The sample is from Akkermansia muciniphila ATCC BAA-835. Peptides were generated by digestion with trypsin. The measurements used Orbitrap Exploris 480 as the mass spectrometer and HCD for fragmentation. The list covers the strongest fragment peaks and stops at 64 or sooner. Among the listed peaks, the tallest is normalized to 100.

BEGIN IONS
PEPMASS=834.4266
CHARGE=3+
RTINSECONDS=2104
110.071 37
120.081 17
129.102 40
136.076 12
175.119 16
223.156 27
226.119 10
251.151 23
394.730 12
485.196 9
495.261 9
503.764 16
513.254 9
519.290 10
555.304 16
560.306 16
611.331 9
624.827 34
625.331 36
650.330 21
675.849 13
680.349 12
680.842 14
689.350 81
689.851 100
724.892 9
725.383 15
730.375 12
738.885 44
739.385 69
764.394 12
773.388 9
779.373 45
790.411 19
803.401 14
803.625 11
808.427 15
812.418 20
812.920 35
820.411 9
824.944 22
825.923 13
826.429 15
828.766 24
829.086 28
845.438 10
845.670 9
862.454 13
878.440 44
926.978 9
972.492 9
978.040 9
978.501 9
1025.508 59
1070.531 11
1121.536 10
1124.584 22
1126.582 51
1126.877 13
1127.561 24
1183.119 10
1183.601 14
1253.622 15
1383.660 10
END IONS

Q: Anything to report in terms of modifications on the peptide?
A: No.

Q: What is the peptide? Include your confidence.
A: HIYRHTPTLEEVFVEMTRKD
Estimated probability: 99%

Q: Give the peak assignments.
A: 110.071: Imm-H, 120.081: Imm-F, 136.076: Imm-Y, 223.156: a2, 251.151: b2, 503.764: b8^2+, 513.254: y8^2+, 519.290: y4, 560.306: b9^2+, 624.827: b10^2+, 625.331: b10^2+ 13C, 650.330: y5, 680.349: b11-18^2+, 680.842: b11-17^2+, 689.350: b11^2+, 689.851: b11^2+ 13C, 730.375: b12-17^2+, 738.885: b12^2+, 739.385: b12^2+ 13C, 779.373: y6, 790.411: b6-18, 808.427: b6, 812.418: b13^2+, 812.920: b13^2+ 13C, 878.440: y7, 1025.508: y8, 1124.584: y9, 1253.622: y10